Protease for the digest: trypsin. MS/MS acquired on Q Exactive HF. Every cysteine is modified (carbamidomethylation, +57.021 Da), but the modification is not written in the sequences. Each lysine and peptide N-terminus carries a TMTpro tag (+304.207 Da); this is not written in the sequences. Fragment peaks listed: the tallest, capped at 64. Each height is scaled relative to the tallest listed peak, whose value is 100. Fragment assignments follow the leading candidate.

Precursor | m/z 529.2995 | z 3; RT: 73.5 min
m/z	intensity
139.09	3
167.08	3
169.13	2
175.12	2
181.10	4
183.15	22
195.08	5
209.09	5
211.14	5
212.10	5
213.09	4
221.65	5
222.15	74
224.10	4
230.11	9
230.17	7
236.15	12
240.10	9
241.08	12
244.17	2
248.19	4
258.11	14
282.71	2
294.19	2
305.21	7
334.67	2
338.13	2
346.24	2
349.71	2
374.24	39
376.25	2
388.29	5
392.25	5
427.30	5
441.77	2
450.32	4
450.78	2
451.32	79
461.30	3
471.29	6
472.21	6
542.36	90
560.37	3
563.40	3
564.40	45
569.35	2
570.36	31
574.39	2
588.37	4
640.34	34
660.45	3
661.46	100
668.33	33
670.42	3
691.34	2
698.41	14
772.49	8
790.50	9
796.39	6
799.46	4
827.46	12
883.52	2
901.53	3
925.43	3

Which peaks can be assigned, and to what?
{"183.15": "int. PL-CO", "211.14": "int. PL", "230.11": "int. QE-CO", "240.10": "int. QE-H2O", "258.11": "int. QE", "282.71": "y2++", "305.21": "whole tag", "450.78": "y5-H2O++", "451.32": "y1", "471.29": "b2-H3PO4", "472.21": "b1", "564.40": "y2", "570.36": "b3-H3PO4", "640.34": "a3", "661.46": "y3", "668.33": "b3", "698.41": "b4-H3PO4", "772.49": "y4-H2O", "790.50": "y4", "796.39": "b4", "827.46": "b5-H3PO4", "901.53": "y5-NH3", "925.43": "b5"}

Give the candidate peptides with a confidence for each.
- S(+79.97)PVQEPLK (99%)

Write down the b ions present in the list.
b1, b3, b4 and b5.

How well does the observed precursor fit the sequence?
The theoretical m/z is 529.2997, which gives an error of -0.4 ppm.

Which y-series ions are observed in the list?
y1, y2, y3 and y4.

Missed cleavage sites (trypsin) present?
Missed sites: 0.